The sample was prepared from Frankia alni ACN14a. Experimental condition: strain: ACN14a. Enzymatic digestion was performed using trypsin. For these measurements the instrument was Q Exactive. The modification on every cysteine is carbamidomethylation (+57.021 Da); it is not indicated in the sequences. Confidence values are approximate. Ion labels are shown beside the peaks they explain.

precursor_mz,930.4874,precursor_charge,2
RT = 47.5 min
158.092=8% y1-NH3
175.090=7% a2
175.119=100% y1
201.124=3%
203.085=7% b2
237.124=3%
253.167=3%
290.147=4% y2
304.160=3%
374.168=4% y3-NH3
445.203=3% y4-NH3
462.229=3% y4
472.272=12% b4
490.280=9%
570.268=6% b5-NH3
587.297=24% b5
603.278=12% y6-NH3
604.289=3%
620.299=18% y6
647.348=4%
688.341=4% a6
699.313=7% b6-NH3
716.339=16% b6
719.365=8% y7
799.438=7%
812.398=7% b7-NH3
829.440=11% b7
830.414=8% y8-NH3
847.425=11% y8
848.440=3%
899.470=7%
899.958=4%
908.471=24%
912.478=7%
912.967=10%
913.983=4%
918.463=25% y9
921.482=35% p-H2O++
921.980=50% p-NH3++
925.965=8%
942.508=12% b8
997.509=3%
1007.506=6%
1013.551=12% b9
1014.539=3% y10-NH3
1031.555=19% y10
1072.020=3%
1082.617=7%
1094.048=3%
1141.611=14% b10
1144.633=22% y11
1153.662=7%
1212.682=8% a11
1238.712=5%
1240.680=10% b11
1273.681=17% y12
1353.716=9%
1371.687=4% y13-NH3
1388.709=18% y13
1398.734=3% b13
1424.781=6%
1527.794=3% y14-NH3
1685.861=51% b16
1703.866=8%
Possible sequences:
- AMLRDELLAQVGTATDR	very strong, 99%
Theoretical neutral mass: 1858.9571 Da
Explained intensity: 79%
Cleavages seen: 12 of 16
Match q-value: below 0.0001
Protein: Signal recognition particle receptor FtsY (ftsY, Q0RDN9)
Protein positions: 194-210
Organism: Frankia alni
Precursor neutral mass: 1858.960 Da